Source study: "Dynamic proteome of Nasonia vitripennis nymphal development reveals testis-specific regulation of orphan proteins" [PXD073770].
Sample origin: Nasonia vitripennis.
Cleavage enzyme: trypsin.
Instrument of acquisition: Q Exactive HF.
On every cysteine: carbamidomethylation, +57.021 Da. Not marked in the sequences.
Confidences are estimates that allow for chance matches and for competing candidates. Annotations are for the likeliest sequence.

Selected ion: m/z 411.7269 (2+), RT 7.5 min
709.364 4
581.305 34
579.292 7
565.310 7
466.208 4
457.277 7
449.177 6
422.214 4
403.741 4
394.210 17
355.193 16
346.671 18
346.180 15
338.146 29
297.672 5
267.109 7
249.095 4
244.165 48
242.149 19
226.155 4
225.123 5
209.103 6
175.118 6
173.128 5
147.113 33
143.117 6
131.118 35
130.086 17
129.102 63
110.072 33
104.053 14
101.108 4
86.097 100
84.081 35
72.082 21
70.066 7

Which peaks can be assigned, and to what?
147.113 is y1, 244.165 is y2, 581.305 is y5, 709.364 is y6, 242.149 is b2, 579.292 is b5, 129.102 is y1-H2O, 130.086 is y1-NH3, 226.155 is y2-H2O, 355.193 is y3-H2O, 346.180 is y6-H2O++, 346.671 is y6-NH3++, 225.123 is b2-NH3, 209.103 is internal AH, 267.109 is internal HE, 338.146 is internal AHE, 466.208 is internal QAHE, 70.066 is P immonium, 84.081 is K-NH3 immonium, 86.097 is L/I immonium, 101.108 is K immonium, 110.072 is H immonium

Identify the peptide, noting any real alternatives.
{"LQAHEPK": "98%"}

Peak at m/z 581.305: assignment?
Ion: y5. m/z: 581.305. Corresponds to the last 5 residues (AHEPK), charge 1+.

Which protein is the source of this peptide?
Probable arginine--tRNA ligase, cytoplasmic (A0A7M7IXC8), residues 324 to 330; the same sequence is also encoded elsewhere (other genes: 1).

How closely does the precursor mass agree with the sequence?
A theoretical m/z of 411.7271 puts the error at -0.4 ppm.